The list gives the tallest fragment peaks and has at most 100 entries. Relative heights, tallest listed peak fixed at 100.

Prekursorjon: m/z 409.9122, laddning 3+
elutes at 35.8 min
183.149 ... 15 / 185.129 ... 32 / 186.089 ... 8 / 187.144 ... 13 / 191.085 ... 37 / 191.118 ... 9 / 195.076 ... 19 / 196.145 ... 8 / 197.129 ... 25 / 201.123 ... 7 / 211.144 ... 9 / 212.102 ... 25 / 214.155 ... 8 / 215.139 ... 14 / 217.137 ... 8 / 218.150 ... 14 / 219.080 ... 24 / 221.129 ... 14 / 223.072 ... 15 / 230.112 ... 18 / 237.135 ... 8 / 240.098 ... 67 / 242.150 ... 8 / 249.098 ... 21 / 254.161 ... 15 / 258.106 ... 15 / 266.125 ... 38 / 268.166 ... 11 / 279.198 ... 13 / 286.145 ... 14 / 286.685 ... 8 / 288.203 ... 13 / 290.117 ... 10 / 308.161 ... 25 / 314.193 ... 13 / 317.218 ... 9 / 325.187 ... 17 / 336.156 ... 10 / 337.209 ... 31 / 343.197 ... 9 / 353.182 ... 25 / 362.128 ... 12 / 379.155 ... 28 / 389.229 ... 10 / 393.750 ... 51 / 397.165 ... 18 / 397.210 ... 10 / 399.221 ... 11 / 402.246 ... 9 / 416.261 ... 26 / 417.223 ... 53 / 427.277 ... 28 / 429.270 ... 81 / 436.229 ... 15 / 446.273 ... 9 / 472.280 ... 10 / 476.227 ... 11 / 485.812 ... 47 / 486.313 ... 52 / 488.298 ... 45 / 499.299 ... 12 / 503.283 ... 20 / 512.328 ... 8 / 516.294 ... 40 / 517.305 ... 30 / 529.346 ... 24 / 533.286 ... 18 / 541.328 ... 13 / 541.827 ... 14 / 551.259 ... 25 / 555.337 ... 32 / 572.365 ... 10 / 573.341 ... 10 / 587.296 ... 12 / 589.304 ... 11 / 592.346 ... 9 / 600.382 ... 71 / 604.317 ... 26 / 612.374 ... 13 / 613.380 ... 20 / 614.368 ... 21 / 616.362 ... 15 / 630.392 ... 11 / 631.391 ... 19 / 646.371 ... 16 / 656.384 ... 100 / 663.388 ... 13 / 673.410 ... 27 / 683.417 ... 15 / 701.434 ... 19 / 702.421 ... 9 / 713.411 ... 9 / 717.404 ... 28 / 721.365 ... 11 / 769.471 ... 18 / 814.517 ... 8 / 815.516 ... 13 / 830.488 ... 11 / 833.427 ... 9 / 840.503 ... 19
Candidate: EQLAITQLRR (confident)
Modifications: none
Chemical formula: C52H94N18O16
Monoisotopic mass: 1226.7095 Da
Intensity explained: 34%
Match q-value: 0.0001
Protein: Flagellar attachment zone protein 1 conserved domain-containing protein (LMXM_22_1320, E9AVW4)
Observed mass: 1226.715 Da
Order not shown by the fragments: E1-Q2, Q7-R10
Peak assignments:
| m/z | ion |
|---|---|
| 572.365 | y4 |
| 286.685 | y4^2+ |
| 673.410 | y5 |
| 337.209 | y5^2+ |
| 393.750 | y6^2+ |
| 429.270 | y7^2+ |
| 485.812 | y8^2+ |
| 258.106 | b2 |
| 314.193 | y2-NH3 |
| 427.277 | y3-NH3 |
| 555.337 | y4-NH3 |
| 656.384 | y5-NH3 |
| 769.471 | y6-NH3 |
| 840.503 | y7-NH3 |
| 541.328 | y9-NH3^2+ |
| 240.098 | b2-H2O |
| 353.182 | b3-H2O |
| 230.112 | a2 |
| 343.197 | a3 |
| 499.299 | int. TQLR |
| 486.313 | y8^2+ 13C |
| 541.827 | y9-NH3^2+ 13C |

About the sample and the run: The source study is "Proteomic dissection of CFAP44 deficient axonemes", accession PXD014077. The sample was obtained from Leishmania mexicana MHOM/GT/2001/U1103. Digested with trypsin. Fragmentation: HCD; instrument: Q Exactive.